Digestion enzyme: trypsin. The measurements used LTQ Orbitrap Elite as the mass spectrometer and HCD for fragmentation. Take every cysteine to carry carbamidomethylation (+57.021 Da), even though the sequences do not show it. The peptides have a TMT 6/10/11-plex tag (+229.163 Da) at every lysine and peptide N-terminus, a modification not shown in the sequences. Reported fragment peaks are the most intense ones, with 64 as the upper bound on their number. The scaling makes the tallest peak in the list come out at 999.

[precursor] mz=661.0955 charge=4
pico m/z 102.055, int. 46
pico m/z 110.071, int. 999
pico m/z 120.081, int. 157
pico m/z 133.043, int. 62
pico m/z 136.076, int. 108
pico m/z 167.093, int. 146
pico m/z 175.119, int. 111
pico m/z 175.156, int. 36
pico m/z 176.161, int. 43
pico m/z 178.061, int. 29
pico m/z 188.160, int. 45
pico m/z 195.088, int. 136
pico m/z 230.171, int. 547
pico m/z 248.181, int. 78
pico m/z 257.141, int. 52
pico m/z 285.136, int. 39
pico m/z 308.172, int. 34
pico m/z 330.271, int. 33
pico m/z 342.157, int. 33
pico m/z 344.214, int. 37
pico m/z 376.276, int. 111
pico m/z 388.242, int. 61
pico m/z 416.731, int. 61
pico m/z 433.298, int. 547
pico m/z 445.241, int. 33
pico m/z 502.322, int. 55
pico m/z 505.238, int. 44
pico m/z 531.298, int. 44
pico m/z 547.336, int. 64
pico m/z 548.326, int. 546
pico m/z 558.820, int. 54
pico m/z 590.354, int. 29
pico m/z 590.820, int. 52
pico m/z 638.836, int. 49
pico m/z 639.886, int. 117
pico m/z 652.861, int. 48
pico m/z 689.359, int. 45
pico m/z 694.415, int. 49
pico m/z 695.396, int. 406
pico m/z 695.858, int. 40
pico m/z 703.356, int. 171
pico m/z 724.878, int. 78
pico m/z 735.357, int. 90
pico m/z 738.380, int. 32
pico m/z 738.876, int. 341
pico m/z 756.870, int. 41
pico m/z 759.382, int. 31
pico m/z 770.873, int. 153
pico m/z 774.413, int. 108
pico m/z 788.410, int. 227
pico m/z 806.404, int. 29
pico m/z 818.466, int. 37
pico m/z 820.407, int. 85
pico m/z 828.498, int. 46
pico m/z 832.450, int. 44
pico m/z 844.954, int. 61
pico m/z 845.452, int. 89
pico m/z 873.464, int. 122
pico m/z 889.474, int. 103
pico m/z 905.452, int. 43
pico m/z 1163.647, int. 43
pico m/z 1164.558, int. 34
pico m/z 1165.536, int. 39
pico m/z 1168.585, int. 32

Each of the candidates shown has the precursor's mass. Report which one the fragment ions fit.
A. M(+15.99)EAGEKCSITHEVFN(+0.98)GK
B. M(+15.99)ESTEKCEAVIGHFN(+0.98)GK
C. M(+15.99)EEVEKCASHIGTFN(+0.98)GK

Choose B, M(+15.99)ESTEKCEAVIGHFN(+0.98)GK. b and y ions matched: 4 for A, 12 for B and 4 for C.

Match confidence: 99%
Fragment assignments:
- 110.071: immonium H
- 230.171: whole tag
- 433.298: y2
- 548.326: y3
- 695.396: y4
- 120.081: immonium F
- 770.873: b9++
- 167.093: GH-CO internal
- 195.088: GH internal
- 376.276: y1
- 889.474: y6
- 735.357: b8++
- 820.407: b10++
- 133.043: immonium C(cam)
- 416.731: y5++
- 590.820: b6++
- 257.141: HF-CO internal
- 102.055: immonium E
- 832.450: y5
- 531.298: y3-NH3
- 285.136: HF internal
- 308.172: IGH internal
- 445.241: y6++
- 342.157: GHF internal